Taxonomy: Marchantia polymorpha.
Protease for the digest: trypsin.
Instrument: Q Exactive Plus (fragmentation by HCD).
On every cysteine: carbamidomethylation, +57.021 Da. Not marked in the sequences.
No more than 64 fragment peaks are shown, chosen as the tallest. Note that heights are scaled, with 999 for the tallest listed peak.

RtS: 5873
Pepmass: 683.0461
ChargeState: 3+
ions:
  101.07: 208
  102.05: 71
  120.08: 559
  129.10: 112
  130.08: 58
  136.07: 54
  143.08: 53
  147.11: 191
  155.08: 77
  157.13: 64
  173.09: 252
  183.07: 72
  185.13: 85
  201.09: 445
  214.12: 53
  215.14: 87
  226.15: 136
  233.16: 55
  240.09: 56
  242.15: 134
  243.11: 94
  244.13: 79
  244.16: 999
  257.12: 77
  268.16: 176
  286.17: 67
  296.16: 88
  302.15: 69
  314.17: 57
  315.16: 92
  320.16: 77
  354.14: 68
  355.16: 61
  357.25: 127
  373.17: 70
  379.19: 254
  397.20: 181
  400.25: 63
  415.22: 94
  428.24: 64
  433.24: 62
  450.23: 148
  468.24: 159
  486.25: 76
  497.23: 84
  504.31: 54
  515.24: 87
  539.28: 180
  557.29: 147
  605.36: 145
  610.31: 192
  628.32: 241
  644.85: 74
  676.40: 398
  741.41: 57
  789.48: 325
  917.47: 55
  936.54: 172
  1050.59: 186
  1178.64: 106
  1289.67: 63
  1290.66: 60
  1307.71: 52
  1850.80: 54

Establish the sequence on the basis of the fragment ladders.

Charge 3+ and m/z 683.0461 put the neutral mass of the precursor at 2046.116 Da.

The y series is read from the C-terminus and starts from water plus a proton (19.018):
y1 147.11: +128.09 = K
y2 244.16: +97.05 = P
y3 357.25: +113.09 = L/I
y4 504.31: +147.06 = F
y5 605.36: +101.05 = T
y6 676.40: +71.04 = A
y7 789.48: +113.08 = L/I
y8 936.54: +147.06 = F
y9 1050.59: +114.05 = N
y10 1178.64: +128.05 = Q
Delta (MH+ - last y): 868.48 = a gap, left open

b ions in order from the N-terminus, measured from a proton (1.007):
b2 201.09: +200.08 = a gap consistent with A + E
b3 314.17: +113.08 = L/I
b4 415.22: +101.05 = T
b5 486.25: +71.03 = A
b6 557.29: +71.04 = A
b7 628.32: +71.03 = A
b8 741.41: +113.09 = L/I

From b 741.41, y 1178.64 and the neutral mass: 128.08 = Q

That gives <gap 200.08>LTAAALQQNFLATFLPK; these steps do not settle the rest. Read L as L or I.

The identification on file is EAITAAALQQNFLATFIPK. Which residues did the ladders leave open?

EA weighs 200.080, for the gap of 200.08.
Whole peptide: calculated 2046.115 Da, measured 2046.116.

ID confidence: very strong, 99%
Interpreted peaks:
m/z 101.07: imm. Q
m/z 102.05: a1
m/z 120.08: imm. F
m/z 129.10: y1-H2O
m/z 130.08: y1-NH3
m/z 143.08: int. AA
m/z 147.11: y1
m/z 157.13: int. AI-CO
m/z 173.09: a2
m/z 183.07: b2-H2O
m/z 185.13: int. AI
m/z 201.09: b2
m/z 214.12: int. AAA
m/z 215.14: int. IT
m/z 226.15: y2-H2O
m/z 242.15: int. LQ
m/z 243.11: int. QN
m/z 244.13: int. TAA
m/z 244.16: y2
m/z 257.12: int. QQ
m/z 286.17: a3
m/z 296.16: b3-H2O
m/z 302.15: int. ATF-H2O
m/z 314.17: b3
m/z 315.16: int. TAAA
m/z 320.16: int. ATF
m/z 357.25: y3
m/z 397.20: b4-H2O
m/z 415.22: b4
m/z 433.24: int. FLAT
m/z 468.24: b5-H2O
m/z 486.25: b5
m/z 504.31: y4
m/z 539.28: b6-H2O
m/z 557.29: b6
m/z 605.36: y5
m/z 610.31: b7-H2O
m/z 628.32: b7
m/z 644.85: y11-H2O++
m/z 676.40: y6
m/z 741.41: b8
m/z 789.48: y7
m/z 936.54: y8
m/z 1050.59: y9
m/z 1178.64: y10
m/z 1289.67: y11-NH3